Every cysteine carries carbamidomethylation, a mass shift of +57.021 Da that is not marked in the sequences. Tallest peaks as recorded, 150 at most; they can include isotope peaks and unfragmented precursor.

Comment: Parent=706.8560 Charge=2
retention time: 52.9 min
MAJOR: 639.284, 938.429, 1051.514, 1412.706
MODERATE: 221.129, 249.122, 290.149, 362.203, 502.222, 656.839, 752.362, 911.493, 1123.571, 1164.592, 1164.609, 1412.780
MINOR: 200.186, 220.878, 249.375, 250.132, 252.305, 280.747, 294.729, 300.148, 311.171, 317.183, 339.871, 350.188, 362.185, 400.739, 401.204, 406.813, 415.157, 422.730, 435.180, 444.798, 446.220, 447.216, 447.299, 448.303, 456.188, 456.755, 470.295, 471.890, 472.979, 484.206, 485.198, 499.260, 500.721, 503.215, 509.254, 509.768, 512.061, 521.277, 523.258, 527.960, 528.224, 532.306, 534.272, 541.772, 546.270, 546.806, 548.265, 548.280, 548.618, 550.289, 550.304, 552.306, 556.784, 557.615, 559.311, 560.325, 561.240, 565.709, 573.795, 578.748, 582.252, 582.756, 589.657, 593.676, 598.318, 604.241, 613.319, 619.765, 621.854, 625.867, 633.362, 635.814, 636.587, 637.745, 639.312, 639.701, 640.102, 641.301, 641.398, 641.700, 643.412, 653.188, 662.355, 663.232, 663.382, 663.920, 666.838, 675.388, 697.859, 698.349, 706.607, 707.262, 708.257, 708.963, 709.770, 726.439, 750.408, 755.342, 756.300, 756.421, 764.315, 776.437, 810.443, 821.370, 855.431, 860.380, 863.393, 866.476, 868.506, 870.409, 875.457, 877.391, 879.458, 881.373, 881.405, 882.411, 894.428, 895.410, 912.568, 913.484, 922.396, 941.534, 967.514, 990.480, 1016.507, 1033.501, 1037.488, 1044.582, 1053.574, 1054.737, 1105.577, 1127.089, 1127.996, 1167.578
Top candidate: TFIIGELHPDDR
Probability correct: 99%
Modified residues: none; Bonds covered: 8 of 11; Source protein: Cytochrome b5 (CYB5A, P00171); Location: 78-89; Taxon: Bos taurus; Neutral mass: 1411.697 Da
Assignments: 221.129 -> a2; 249.122 -> b2; 290.149 -> y2; 362.203 -> b3; 484.206 -> y4-H2O; 485.198 -> y4-NH3; 502.222 -> y4; 532.306 -> b5; 573.795 -> y10-H2O(2+); 639.284 -> y5; 697.859 -> p-H2O(2+); 698.349 -> p-NH3(2+); 752.362 -> y6; 756.421 -> b7-H2O; 863.393 -> y7-H2O; 881.405 -> y7; 911.493 -> b8; 938.429 -> y8; 1033.501 -> y9-H2O; 1051.514 -> y9; 1105.577 -> b10-H2O; 1123.571 -> b10; 1164.609 -> y10; 1412.706 -> p

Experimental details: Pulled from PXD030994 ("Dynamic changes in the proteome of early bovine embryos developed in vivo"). Material from Bos taurus was analysed. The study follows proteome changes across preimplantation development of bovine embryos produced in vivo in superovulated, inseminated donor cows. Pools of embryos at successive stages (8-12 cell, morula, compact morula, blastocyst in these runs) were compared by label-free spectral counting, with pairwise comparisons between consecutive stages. Digestion of the proteins employed trypsin. Which instrument? timsTOF Pro.